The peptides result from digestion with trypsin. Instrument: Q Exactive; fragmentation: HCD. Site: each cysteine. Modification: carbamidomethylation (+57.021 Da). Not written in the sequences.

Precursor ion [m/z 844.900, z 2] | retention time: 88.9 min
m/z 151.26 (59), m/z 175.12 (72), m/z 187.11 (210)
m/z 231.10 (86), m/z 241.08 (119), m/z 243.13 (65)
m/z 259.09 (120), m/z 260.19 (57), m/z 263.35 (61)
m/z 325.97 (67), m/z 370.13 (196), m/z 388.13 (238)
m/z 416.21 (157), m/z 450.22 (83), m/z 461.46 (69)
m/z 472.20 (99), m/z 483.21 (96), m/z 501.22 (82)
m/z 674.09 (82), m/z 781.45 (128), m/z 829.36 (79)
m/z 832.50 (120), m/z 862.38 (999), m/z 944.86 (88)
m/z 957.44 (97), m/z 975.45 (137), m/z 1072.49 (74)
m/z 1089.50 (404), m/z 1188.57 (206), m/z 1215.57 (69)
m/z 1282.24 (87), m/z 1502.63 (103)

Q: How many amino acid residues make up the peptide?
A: 15 amino acid residues.

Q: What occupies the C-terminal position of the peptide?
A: Residue: lysine (K).

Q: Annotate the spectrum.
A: a2 (231.10), b2-18 (241.08), int(EL) (243.13), b2 (259.09), b3-18 (370.13), b3 (388.13), y4 (450.22), b4-18 (483.21), b4 (501.22), y8 (862.38), y9-18 (957.44), y9 (975.45), y10-17 (1072.49), y10 (1089.50), y11 (1188.57)

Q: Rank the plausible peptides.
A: EEELVNLPEGESSEK [near certain, 99%]

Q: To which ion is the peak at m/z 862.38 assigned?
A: mz=862.38; ion=y8; description=the last 8 residues (PEGESSEK), charge 1+

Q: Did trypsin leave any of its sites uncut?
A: No site was missed.

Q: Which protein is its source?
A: AAA+ ATPase domain-containing protein (aq_291, O66642), residues 389 to 403.